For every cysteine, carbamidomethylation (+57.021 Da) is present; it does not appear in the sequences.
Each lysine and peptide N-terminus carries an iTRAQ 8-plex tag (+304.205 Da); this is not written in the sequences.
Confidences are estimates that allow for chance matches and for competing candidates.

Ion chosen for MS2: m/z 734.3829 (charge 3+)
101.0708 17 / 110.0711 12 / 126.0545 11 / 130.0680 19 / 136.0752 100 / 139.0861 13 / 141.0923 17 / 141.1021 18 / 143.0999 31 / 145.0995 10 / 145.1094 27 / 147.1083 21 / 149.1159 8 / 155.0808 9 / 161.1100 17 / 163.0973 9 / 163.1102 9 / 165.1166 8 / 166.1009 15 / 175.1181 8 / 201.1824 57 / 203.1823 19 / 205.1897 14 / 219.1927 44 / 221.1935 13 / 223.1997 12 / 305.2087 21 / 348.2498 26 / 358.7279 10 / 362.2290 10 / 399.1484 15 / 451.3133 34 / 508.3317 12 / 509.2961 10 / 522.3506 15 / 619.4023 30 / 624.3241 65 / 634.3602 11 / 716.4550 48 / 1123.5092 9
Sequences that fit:
* GFDPGEDTYQAPPAK [99%]
Mods: only the fixed ones
Elemental formula: C85[13C]14H149N23[15N]2O31
Theoretical neutral mass: 2200.1262 Da
Intensity explained: 45%
Bonds covered: 8 of 14
Source protein: Aconitate hydratase, mitochondrial (mAcon2, Q8T4D6)
Protein positions: 534-548
Neutral mass: 2200.127 Da
Order taken from the database: P4-T8, Y9-A11
Annotation: {"451.3133": "y1", "522.3506": "y2", "619.4023": "y3", "716.4550": "y4", "358.7279": "y4^2", "362.2290": "b1", "509.2961": "b2", "624.3241": "b3", "1123.5092": "b8", "399.1484": "int(DPGE)", "101.0708": "imm. Q", "136.0752": "imm. Y", "305.2087": "intact tag"}

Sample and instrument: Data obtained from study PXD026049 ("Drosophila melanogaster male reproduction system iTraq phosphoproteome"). Sample organism: Drosophila melanogaster. Male reproductive systems (testis, accessory gland, ejaculatory duct and bulb) dissected; proteins extracted, digested, iTRAQ-labelled, phosphopeptides enriched with TiO2; LC-MS/MS on Q Exactive HF. Sample details: material: male reproductive system (testis, accessory gland, ejaculatory duct, ejaculatory bulb); extract: TiO2 phosphopeptide enrichment; mixed conditions: Wolbachia wMel-infected and uninfected males, 3 replicates each. Enzyme used for proteolysis: trypsin. The mass spectrometer used was Q Exactive HF, with HCD as the fragmentation method.